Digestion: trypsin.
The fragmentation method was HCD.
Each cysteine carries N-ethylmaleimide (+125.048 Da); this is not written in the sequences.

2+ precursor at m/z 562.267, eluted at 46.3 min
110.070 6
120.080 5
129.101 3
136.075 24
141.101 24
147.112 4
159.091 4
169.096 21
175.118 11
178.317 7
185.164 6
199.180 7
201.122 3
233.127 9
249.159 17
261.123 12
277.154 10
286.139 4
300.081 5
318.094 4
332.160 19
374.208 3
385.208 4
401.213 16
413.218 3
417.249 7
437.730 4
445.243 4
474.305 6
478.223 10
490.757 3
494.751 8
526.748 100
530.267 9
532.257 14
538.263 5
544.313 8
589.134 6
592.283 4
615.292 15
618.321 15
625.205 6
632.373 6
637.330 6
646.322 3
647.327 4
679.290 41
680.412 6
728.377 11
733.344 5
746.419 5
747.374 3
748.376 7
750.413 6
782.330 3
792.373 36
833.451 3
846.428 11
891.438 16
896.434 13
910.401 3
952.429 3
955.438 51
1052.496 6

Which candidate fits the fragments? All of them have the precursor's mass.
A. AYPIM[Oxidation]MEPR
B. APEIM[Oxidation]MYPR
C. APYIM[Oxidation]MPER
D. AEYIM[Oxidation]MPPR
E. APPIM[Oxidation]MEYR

C, i.e. APYIM[Oxidation]MPER.

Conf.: confident
Identified fragments: 136.075 = Imm-Y, 141.101 = a2, 169.096 = b2, 175.118 = y1, 233.127 = int(PY-CO), 249.159 = int(YI-CO), 261.123 = int(PY), 277.154 = int(YI), 332.160 = b3, 374.208 = int(PYI), 401.213 = y3, 417.249 = a4, 445.243 = b4, 478.223 = y7++, 494.751 = y8-CH4SO++, 526.748 = y8++, 530.267 = precursor-CH4SO++, 532.257 = y4, 592.283 = b5, 615.292 = y5-CH4SO, 679.290 = y5, 728.377 = y6-CH4SO, 792.373 = y6, 891.438 = y7-CH4SO, 955.438 = y7, 1052.496 = y8